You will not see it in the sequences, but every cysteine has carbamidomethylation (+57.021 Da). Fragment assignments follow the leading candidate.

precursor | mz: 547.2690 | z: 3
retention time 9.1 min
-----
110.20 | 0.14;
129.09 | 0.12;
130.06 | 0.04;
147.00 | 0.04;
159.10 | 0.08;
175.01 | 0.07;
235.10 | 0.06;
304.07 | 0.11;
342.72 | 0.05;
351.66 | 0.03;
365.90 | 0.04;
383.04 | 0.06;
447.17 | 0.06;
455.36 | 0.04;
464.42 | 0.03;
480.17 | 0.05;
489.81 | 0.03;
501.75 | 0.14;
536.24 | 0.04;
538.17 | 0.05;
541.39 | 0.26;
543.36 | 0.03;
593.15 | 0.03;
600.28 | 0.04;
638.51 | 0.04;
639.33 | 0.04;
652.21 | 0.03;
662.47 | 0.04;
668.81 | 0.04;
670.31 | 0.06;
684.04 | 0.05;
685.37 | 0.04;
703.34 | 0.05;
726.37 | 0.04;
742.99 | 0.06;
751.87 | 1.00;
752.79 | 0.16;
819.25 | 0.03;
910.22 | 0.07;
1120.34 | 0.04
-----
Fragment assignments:
110.20  imm. H
175.01  y1
235.10  b2
304.07  y2
342.72  y5^2
365.90  b6^2
501.75  y12^3
541.39  precursor-H2O^3
600.28  b5-NH3
668.81  b11^2
684.04  y5
703.34  y11^2
751.87  y12^2
910.22  y7
1120.34  y9
Best match: HPERPIPEHNEER - 99%
Modifications: none
Formula: C69H106N24O23
Error: -0.7 ppm
Matched intensity: 63%
Cleavages seen: 7 of 12
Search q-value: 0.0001
From protein: La protein homolog (La, P40796)
Residues: 130-142
Order taken from the database: E3-R4, P5-I6, P7-E8, H9-E11

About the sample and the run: Species in the dataset: Drosophila melanogaster and Homo sapiens. Sample conditions: strain: S2. Proteolysis was carried out with trypsin. Instrument = Orbitrap Fusion. Fragment masses are of low resolution, good to about 0.5 m/z.